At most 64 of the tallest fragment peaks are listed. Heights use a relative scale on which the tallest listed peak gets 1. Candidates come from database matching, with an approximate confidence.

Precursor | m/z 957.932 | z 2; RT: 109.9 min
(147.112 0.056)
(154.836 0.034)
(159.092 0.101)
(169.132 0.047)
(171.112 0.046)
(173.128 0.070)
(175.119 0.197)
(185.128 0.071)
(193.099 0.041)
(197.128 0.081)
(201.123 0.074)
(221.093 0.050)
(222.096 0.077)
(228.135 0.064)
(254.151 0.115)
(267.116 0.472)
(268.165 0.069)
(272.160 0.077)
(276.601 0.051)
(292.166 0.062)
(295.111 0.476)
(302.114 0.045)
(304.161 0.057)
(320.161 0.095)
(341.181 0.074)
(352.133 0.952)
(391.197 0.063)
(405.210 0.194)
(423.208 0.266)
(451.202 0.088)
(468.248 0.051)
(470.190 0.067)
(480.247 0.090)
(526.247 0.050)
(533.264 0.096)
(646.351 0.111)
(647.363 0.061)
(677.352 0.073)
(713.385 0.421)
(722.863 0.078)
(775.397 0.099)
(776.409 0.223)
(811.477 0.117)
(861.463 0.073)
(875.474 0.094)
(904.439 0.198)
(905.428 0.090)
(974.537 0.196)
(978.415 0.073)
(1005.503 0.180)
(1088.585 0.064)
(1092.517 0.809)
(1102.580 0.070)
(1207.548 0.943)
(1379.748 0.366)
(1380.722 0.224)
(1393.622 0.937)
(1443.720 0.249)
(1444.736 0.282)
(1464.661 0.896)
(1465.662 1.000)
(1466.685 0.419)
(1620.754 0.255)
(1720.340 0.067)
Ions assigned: y1 = 175.12 | y2 = 304.16 | y3 = 405.21 | y4 = 533.26 | y5 = 646.35 | y6 = 775.40 | y7 = 904.44 | y9 = 1092.52 | y10 = 1207.55 | y11 = 1393.62 | y12 = 1464.66 | y14 = 1620.75 | b2 = 295.11 | b3 = 352.13 | b4 = 451.20 | a2 = 267.12 | a4 = 423.21 | internal VA = 171.11 | internal YG-CO = 193.10 | internal YG = 221.09 | internal GVA = 228.14 | internal WD = 302.11 | internal YGV = 320.16 | internal YGVA = 391.20 | immonium W = 159.09 | y12 13C = 1465.66
Peptide call: MYGVAWDSTEEIQTER, probability 0.99
Molecular formula: C82H123N21O30S
Calculated monoisotopic mass: 1913.8465 Da
Intensity explained: 65%
Source protein: histidine kinase (Bd1657, Q6MMH4)
Residues: 248-263
Species: Bdellovibrio bacteriovorus
Observed mass: 1913.849 Da
Residues whose order the peaks leave open: M1-Y2, S8-T9

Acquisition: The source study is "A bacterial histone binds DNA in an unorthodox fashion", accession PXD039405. Cleavage enzyme: trypsin. The data were collected using HCD fragmentation.